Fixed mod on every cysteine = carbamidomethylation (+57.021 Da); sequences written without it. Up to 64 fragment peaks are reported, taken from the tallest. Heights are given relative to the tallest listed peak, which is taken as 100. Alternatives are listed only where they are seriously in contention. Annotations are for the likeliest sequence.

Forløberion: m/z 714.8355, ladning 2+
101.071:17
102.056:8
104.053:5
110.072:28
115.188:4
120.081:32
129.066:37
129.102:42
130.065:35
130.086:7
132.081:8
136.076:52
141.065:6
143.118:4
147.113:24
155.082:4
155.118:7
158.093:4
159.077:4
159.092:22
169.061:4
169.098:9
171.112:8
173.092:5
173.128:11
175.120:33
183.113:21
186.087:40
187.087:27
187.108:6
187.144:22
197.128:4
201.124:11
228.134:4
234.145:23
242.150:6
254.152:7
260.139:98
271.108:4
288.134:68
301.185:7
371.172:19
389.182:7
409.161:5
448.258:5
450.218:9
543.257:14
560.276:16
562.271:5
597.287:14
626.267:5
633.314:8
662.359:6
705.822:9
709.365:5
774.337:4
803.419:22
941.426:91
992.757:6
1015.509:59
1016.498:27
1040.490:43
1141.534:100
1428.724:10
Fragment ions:
y_1 +K 147.113
y_2 +S 234.145
y_4 +SE 450.218
y_5 +F 597.287
y_8 +SEQ 941.426
y_9 +V 1040.490
y_10 +T 1141.534
b_2 +TW 288.134
b_3 +T 389.182
y_1-H2O 129.102
y_1-NH3 130.086
y_10-H2O++ 562.271
b_3-H2O 371.172
a_2 260.139
p-H2O++ 705.822
int(VS-H2O) 169.098
int(TV-CO) 173.128
int(TV-H2O) 183.113
int(VS) 187.108
int(TV) 201.124
immonium Q 101.071
immonium E 102.056
immonium F 120.081
immonium W 159.092
Best hit: TWTVSEQFSESK (0.99)
Theoretical neutral mass: 1427.6569 Da
Error: -0.3 ppm
Backbone bonds with an ion: 7 of 11
Protein match: LolA-like domain-containing protein (Tb09.v1.0650, Q38DP0)
Organism: Trypanosoma brucei
Neutral mass: 1427.656 Da
Residues the ladder does not order: T1-W2, S5-Q7, S9-E10

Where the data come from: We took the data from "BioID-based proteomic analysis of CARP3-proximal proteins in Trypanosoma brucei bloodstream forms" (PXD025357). Sample organism: Trypanosoma brucei. The sample: material: cells; time: bloodstream form. The protease here was trypsin. The instrument in this experiment was Q Exactive. Processing: isotope clusters collapsed and converted to charge 1; other peaks left as measured.